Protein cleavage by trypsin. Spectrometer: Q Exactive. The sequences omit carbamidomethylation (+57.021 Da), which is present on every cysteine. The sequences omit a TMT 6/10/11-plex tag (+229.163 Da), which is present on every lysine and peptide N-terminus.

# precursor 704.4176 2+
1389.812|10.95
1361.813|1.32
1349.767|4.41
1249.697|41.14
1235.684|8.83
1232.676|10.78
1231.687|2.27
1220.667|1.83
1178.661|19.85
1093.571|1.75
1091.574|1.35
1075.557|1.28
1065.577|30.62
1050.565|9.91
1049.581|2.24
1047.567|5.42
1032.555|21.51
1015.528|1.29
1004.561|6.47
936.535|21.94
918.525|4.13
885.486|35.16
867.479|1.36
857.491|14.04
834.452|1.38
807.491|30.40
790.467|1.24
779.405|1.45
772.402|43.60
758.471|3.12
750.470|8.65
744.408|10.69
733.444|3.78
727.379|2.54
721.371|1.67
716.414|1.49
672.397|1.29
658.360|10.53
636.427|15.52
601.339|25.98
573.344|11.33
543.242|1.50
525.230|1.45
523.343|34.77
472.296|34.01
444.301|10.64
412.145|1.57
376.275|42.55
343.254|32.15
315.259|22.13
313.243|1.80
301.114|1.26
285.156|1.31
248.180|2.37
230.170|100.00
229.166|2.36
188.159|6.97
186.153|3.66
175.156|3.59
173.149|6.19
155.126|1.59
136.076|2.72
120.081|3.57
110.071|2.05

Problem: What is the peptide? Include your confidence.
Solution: LEEGNLFK (prob. 0.99)

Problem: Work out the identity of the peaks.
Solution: 376.275 is y(1)+ | 523.343 is y(2)+ | 636.427 is y(3)+ | 750.470 is y(4)+ | 807.491 is y(5)+ | 936.535 is y(6)+ | 1065.577 is y(7)+ | 343.254 is b(1)+ | 472.296 is b(2)+ | 601.339 is b(3)+ | 658.360 is b(4)+ | 772.402 is b(5)+ | 885.486 is b(6)+ | 1032.555 is b(7)+ | 733.444 is y(4)-NH3+ | 790.467 is y(5)-NH3+ | 918.525 is y(6)-H2O+ | 1047.567 is y(7)-H2O+ | 867.479 is b(6)-H2O+ | 1015.528 is b(7)-NH3+ | 315.259 is a(1)+ | 444.301 is a(2)+ | 573.344 is a(3)+ | 744.408 is a(5)+ | 857.491 is a(6)+ | 1004.561 is a(7)+ | 285.156 is int. GNL | 301.114 is int. EGN | 120.081 is immonium F | 230.170 is whole tag

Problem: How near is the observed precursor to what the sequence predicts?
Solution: Error in ppm: +2.2 (calculated m/z 704.4160).